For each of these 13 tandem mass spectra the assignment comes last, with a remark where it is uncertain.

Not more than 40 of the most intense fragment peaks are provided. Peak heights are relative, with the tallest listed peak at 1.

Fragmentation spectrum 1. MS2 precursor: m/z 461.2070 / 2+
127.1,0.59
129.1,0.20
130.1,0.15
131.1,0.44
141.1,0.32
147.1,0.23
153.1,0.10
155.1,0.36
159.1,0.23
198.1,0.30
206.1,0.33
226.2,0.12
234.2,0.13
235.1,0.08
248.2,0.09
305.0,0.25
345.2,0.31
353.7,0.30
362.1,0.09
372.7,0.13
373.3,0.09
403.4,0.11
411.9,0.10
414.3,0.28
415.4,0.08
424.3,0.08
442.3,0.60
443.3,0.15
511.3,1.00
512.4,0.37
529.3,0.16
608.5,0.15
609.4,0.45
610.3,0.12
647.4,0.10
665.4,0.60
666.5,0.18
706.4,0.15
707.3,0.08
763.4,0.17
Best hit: GTGPPS(ph)PTK, probability 99%
Bonds covered: 6 of 8 | Taxon: Mus musculus | Precursor neutral mass: 920.399 Da
Ions assigned:
y5-H3PO4	511.3
y7-H3PO4	665.4
y5	609.4
a2	131.1
b2-H2O	141.1
y3	345.2
b3-H2O	198.1
y6^2+	353.7
y4-H3PO4	414.3
y6-H3PO4^2+ or y5^2+	305.0
b2	159.1
y1	147.1
y1-H2O	129.1
y7-H3PO4 isotope	666.5
y7	763.4
y6	706.4
y6-H3PO4	608.5
y5 isotope	610.3
y2	248.2
y4-H3PO4 isotope	415.4
y6 isotope	707.3

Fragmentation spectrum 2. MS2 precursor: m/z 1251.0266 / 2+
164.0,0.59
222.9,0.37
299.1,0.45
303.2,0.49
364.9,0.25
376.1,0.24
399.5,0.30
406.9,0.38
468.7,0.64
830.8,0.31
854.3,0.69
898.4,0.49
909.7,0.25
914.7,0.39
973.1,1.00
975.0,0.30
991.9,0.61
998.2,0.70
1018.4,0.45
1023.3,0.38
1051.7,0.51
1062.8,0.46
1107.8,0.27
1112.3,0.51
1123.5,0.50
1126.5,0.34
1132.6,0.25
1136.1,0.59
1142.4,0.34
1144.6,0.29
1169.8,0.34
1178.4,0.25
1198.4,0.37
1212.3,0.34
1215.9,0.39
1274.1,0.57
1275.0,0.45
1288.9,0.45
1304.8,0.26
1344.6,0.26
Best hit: none found
Precursor neutral mass: 2500.039 Da

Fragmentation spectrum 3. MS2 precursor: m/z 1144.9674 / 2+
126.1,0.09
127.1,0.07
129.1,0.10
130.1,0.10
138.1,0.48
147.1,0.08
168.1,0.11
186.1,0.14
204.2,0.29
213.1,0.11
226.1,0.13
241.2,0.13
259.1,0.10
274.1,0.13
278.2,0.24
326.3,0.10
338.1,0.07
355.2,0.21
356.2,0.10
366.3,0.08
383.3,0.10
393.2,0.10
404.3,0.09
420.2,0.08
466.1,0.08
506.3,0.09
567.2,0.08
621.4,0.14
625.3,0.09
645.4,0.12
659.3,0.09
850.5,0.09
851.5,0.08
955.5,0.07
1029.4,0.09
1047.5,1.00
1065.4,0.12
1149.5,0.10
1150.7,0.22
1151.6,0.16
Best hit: unassigned
Precursor neutral mass: 2287.920 Da

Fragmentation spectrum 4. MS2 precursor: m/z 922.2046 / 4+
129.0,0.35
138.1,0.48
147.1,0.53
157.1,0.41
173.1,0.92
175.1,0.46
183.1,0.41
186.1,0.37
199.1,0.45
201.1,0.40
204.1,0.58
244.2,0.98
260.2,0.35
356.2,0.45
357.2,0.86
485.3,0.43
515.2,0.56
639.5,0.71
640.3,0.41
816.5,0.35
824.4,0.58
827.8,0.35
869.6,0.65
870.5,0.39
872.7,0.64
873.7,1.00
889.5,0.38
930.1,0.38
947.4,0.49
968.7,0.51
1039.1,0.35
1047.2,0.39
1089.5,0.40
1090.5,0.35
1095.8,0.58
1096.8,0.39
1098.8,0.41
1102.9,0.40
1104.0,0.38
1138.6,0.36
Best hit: not identified
Precursor neutral mass: 3684.789 Da

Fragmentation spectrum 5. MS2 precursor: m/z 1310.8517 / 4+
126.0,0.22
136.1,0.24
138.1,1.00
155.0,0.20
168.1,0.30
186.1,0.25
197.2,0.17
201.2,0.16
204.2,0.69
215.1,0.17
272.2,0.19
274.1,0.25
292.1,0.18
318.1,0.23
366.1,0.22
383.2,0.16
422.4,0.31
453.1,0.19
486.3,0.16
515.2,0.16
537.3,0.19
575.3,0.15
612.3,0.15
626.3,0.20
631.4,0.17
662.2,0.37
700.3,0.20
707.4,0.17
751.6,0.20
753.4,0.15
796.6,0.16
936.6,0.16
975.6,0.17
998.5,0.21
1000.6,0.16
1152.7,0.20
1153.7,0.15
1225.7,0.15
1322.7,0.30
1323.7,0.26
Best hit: no peptide assigned
Precursor neutral mass: 5239.378 Da

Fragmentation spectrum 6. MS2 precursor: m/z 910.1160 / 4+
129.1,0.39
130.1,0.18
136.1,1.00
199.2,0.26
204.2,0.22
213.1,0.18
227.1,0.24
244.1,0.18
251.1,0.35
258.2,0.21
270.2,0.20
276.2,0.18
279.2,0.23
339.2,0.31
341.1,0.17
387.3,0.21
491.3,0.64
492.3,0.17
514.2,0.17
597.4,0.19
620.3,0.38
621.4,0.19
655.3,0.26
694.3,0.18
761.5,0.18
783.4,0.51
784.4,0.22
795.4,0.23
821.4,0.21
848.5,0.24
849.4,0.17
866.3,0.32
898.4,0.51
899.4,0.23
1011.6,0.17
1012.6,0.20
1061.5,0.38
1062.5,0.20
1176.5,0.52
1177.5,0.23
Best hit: no confident match
Precursor neutral mass: 3636.435 Da

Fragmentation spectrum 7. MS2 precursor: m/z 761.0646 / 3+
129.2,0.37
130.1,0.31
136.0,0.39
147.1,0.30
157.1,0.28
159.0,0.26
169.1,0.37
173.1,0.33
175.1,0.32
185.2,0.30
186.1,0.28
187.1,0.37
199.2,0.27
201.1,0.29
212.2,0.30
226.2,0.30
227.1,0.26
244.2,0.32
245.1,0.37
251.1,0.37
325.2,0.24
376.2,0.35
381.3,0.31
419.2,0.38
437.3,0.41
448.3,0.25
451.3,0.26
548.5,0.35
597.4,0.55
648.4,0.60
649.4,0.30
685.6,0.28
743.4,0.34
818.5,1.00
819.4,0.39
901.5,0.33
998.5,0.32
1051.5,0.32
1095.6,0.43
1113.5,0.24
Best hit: HLSVPNIIITPPT(ph)PTGMGLSR, probability 75% / HLSVPNIIITPPTPTGMGLS(ph)R, probability 10% / HLSVPNIIIT(ph)PPTPTGMGLSR, probability 5%
Taxon: Mus musculus | Precursor neutral mass: 2280.172 Da
Ions assigned (first sequence):
y8	818.5
y11^2+	597.4
b4	437.3
y8 isotope	819.4
b2	251.1
y11-H3PO4^2+ or y10^2+	548.5
y9-H3PO4	901.5
y1	175.1
b7^2+	381.3
y1-H2O	157.1
y9-H3PO4^2+	451.3

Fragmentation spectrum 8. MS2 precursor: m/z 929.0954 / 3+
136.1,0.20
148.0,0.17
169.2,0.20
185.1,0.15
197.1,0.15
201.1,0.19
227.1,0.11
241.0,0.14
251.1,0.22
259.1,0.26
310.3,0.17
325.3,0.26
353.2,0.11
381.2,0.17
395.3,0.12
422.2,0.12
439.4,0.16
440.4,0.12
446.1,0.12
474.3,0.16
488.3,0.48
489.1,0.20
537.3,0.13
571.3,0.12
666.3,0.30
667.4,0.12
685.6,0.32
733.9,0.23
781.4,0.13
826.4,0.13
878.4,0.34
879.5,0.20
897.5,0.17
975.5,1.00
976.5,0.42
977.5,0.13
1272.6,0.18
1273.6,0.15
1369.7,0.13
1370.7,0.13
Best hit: not identified
Precursor neutral mass: 2784.264 Da

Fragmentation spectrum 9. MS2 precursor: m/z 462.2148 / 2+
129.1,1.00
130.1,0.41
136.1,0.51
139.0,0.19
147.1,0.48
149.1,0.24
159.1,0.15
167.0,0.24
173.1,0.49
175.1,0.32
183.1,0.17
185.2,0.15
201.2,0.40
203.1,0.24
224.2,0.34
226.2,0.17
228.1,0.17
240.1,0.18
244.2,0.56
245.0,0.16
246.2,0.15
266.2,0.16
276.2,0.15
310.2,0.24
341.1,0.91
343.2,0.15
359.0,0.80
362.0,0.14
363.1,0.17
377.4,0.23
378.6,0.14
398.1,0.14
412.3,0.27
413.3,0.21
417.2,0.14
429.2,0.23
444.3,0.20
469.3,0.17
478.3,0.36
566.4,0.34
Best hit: S(ph)PGSSALPK, probability 95%
Bonds covered: 2 of 8 | Taxon: Mus musculus | Precursor neutral mass: 922.415 Da
Ions assigned:
y1-H2O	129.1
y2	244.2
y1	147.1
b3-H3PO4	224.2
b2-H3PO4	167.0
y2-H2O	226.2
b6-H3PO4	469.3
b5-H3PO4	398.1

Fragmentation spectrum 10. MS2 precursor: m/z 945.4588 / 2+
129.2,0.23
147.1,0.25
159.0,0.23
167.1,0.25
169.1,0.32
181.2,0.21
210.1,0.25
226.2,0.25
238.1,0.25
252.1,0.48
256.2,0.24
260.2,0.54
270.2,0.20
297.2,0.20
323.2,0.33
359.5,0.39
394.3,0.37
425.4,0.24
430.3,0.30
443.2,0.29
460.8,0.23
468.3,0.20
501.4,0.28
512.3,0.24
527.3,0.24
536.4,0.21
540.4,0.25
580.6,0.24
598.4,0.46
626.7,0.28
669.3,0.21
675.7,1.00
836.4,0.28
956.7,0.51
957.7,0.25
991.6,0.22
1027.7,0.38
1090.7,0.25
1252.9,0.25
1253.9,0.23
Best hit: unassigned
Precursor neutral mass: 1888.903 Da

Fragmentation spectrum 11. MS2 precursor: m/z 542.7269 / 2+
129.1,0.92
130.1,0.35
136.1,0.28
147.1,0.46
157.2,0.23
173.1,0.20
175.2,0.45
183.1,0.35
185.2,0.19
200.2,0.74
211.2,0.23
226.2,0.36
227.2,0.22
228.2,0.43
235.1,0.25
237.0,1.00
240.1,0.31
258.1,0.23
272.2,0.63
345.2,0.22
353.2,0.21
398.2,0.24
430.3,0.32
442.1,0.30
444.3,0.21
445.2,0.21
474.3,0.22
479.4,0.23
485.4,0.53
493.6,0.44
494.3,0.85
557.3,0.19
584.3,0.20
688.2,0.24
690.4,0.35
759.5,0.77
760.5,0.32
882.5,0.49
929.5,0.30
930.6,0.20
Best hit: INAMDTS(ph)PR, probability 80% / INAMDT(ph)SPR, probability 15%
Taxon: Mus musculus | Precursor neutral mass: 1083.439 Da
Ions assigned (first sequence):
y7-H3PO4	759.5
a2	200.2
y2	272.2
y1	175.2
precursor-H3PO4^2+	493.6
b2	228.2
b4	430.3
y7-H3PO4 isotope	760.5
y4-H3PO4	442.1
y6-H3PO4	688.2
y1-H2O	157.2
b2-NH3	211.2
y5-H3PO4	557.3

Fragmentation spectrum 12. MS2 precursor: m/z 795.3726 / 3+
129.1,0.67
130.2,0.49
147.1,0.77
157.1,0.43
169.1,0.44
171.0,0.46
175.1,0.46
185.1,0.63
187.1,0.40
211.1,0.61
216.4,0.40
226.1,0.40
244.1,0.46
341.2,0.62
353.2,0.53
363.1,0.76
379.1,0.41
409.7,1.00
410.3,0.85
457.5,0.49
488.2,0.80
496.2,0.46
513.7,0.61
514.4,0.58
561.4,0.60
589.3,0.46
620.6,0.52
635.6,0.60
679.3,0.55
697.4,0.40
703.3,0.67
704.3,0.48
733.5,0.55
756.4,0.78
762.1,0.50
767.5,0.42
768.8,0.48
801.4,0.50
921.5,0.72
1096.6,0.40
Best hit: no peptide assigned
Precursor neutral mass: 2383.096 Da

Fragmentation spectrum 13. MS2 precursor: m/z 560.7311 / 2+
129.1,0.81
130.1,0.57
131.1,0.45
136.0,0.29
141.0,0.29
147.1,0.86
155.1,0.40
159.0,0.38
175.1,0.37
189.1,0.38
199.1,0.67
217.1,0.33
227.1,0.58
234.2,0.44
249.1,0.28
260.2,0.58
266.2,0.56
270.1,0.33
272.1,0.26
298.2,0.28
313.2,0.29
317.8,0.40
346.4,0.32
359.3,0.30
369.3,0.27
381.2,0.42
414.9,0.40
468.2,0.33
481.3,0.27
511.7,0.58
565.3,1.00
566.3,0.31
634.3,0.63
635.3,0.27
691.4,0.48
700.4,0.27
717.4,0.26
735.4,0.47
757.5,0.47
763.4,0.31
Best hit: ASETS(ph)PSFSK, probability 95%
Bonds covered: 6 of 9 | Taxon: Mus musculus | Precursor neutral mass: 1119.448 Da
Ions assigned:
y5	565.3
y1	147.1
y1-H2O	129.1
y6-H3PO4	634.3
precursor-H3PO4^2+	511.7
a3	260.2
y7-H3PO4	735.4
y2	234.2
y3	381.2
y6-H3PO4^2+	317.8
b2	159.0
y4	468.2
b3-H2O	270.1
y5 isotope	566.3
b2-H2O	141.0
y6-H3PO4 isotope	635.3

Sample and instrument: The biological material was derived from Mus musculus. MS used: Orbitrap Fusion Lumos. Fragment masses are of low resolution, good to about 0.5 m/z.